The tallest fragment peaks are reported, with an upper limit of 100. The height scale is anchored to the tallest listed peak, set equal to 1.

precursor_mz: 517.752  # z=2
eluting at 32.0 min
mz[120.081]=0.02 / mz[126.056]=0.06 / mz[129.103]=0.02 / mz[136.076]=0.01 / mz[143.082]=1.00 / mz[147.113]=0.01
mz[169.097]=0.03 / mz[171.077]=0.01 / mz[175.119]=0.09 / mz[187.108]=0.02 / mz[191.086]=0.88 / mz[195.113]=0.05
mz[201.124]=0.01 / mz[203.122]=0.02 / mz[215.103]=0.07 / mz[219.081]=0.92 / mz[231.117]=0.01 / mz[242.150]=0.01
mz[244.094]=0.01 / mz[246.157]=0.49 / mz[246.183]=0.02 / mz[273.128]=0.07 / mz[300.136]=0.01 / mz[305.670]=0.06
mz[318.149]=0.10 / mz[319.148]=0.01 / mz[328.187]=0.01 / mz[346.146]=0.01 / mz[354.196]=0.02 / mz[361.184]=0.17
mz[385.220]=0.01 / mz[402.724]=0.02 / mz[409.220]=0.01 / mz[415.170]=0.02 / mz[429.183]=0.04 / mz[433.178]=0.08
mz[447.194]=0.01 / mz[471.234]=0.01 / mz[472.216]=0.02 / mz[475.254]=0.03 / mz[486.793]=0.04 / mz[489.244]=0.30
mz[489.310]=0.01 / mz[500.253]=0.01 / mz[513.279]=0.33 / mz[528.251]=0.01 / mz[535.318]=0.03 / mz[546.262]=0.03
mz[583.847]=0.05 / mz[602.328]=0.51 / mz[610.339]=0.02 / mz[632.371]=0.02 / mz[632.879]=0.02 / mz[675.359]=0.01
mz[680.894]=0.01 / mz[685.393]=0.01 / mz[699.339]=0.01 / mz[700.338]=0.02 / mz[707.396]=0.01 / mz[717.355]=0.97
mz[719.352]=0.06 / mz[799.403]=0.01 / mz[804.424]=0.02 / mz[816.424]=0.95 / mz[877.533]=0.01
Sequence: SMVDLQDAR, firm
Mods: none
Protein match: Disabled homolog 2-interacting protein (DAB2IP, Q5VWQ8)
Species: Homo sapiens
Measured neutral mass: 1033.489 Da
Stretches of unproven order: S1-M2
Labelled peaks: [(175.12, "y(1)"), (246.16, "y(2)"), (361.18, "y(3)"), (489.24, "y(4)"), (602.33, "y(5)"), (717.36, "y(6)"), (816.42, "y(7)"), (219.08, "b(2)"), (318.15, "b(3)"), (433.18, "b(4)"), (546.26, "b(5)"), (471.23, "y(4)-H2O"), (472.22, "y(4)-NH3"), (699.34, "y(6)-H2O"), (799.40, "y(7)-NH3"), (300.14, "b(3)-H2O"), (415.17, "b(4)-H2O"), (528.25, "b(5)-H2O"), (191.09, "a(2)"), (187.11, "int(VD-CO)"), (203.12, "int(MV-CO)"), (215.10, "int(VD)"), (231.12, "int(MV)"), (242.15, "int(LQ)"), (244.09, "int(QD)"), (328.19, "int(VDL)"), (346.15, "int(MVD)")]

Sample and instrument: Species sampled: Homo sapiens. MS/MS fragmentation: HCD.